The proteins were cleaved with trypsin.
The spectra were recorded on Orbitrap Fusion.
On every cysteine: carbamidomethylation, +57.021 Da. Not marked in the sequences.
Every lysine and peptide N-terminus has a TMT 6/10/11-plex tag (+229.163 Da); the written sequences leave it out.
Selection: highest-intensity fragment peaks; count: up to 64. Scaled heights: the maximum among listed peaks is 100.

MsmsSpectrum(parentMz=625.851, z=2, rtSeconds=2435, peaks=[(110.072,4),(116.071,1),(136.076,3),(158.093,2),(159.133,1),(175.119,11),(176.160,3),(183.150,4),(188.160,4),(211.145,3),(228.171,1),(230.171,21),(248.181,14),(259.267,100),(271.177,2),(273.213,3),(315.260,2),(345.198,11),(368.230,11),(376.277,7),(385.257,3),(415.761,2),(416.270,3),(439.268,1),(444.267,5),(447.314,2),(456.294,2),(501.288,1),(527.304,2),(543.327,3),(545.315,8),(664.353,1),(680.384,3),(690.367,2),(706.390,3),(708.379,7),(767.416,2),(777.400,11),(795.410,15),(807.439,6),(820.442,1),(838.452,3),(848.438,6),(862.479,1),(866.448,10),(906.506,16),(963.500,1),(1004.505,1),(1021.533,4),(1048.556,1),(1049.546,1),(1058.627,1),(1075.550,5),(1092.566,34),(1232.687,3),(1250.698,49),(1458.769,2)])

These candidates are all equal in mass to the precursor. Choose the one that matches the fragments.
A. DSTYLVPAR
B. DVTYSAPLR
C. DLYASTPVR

B, which is DVTYSAPLR. Counting the matched b and y ions gives 3 for A, 14 for B and 3 for C.

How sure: 0.99
Peak labels:
175.119 y(1)
385.257 y(3)
456.294 y(4)
543.327 y(5)
706.390 y(6)
807.439 y(7)
906.506 y(8)
345.198 b(1)
444.267 b(2)
545.315 b(3)
708.379 b(4)
795.410 b(5)
866.448 b(6)
963.500 b(7)
158.093 y(1)-NH3
271.177 y(2)-NH3
368.230 y(3)-NH3
439.268 y(4)-NH3
527.304 b(3)-H2O
690.367 b(4)-H2O
777.400 b(5)-H2O
848.438 b(6)-H2O
416.270 a(2)
680.384 a(4)
767.416 a(5)
838.452 a(6)
1250.698 precursor
136.076 immonium Y
230.171 cleaved tag